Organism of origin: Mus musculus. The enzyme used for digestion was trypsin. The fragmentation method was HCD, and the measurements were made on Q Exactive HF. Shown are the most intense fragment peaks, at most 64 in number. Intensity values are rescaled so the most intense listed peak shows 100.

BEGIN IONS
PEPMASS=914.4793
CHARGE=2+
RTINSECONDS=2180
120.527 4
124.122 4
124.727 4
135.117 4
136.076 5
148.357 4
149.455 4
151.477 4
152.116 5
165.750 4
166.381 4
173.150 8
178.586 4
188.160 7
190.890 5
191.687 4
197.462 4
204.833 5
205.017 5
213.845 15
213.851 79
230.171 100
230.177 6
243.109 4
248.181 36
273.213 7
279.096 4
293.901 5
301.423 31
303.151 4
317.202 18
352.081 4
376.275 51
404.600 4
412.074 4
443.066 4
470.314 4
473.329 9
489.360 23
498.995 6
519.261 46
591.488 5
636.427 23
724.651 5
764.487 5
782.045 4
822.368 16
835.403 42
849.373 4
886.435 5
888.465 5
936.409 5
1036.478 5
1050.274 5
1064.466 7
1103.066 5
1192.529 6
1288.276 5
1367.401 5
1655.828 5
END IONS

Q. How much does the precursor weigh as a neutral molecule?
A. That works out to 1826.944 Da: (m/z − 1.00728) × 2.

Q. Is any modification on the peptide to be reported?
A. Yes, the peptide carries a TMT 6/10/11-plex tag on the N-terminus, deamidation on N3 and a TMT 6/10/11-plex tag on K12.

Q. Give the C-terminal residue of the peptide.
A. Lysine (K).

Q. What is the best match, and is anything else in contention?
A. [+229.1629]-SSN[+0.9840]SSENQQFLK[+229.1629], 0.98

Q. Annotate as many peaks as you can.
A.
ion	m/z
whole tag	230.171
y1	376.275
b3	519.261
y3	636.427
y2	489.360
b1	317.202
b6	822.368
b8	1064.466
b9	1192.529
a8	1036.478
y4	764.487
b7	936.409

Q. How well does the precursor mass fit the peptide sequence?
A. The calculated m/z is 914.4781, so the error is +1.3 ppm.